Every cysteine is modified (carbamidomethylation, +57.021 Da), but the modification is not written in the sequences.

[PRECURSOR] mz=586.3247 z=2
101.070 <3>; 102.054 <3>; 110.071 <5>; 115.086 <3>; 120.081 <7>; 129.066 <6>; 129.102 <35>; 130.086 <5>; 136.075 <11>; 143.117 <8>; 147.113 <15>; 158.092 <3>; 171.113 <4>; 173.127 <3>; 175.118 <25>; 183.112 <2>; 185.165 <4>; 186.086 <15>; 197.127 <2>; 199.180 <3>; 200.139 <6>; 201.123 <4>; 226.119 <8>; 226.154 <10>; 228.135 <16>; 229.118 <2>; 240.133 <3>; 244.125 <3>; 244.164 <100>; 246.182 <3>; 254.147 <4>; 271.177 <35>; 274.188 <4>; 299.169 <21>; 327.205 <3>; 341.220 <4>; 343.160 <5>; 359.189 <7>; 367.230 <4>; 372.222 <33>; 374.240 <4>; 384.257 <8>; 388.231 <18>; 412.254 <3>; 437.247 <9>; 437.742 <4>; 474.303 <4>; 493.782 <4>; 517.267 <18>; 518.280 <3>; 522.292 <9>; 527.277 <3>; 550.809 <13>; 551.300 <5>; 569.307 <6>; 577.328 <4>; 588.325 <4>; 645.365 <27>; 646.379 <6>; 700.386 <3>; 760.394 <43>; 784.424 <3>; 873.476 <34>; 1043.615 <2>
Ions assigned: y(1) +R (175.118); y(2) +V (274.188); y(4) +GG (388.231); y(5) +E (517.267); y(6) +K (645.365); y(7) +D (760.394); y(8) +L (873.476); y(8)^2 (437.247); y(9)^2 +L (493.782); y(10)^2 +G (522.292); y(11)^2 +G (550.809); b(2) +AG (129.066); b(3) +G (186.086); b(4) +L (299.169); b(5) +L (412.254); b(6) +D (527.277); b(8) +KE (784.424); a(2) (101.070); a(3) (158.092); a(4) (271.177); a(5) (384.257); parent-H2O^2 (577.328); int. GGL (228.135); int. EGGV (343.160); imm E (102.054)
Peptide call: AGGLLDKEGGVR (prob. 0.99)
PTMs: none
Formula: C49H86N16O17
Monoisotopic mass: 1170.6357 Da
Precursor error: -0.7 ppm
Share of listed intensity explained: 49%
Bond coverage: 10 of 11

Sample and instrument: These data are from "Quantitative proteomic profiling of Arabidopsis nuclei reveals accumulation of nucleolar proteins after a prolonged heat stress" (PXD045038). Sampled organism(s): Arabidopsis thaliana. The study asks how heat stress changes the nuclear proteome of Arabidopsis seedlings. Nuclei were isolated from 15-day-old Col-0 seedlings at 22 °C, after 37 °C for 4 h or 24 h, and after 24 h recovery at 22 °C, with three biological replicates each, and analysed by label-free quantification. Sample conditions: strain: Col-0; material: seedling nuclei; time: 15-day-old seedlings; medium: MS medium with 1% sucrose; extract: nuclear protein extract. Proteins were digested with trypsin. Spectra were acquired on Q Exactive Plus.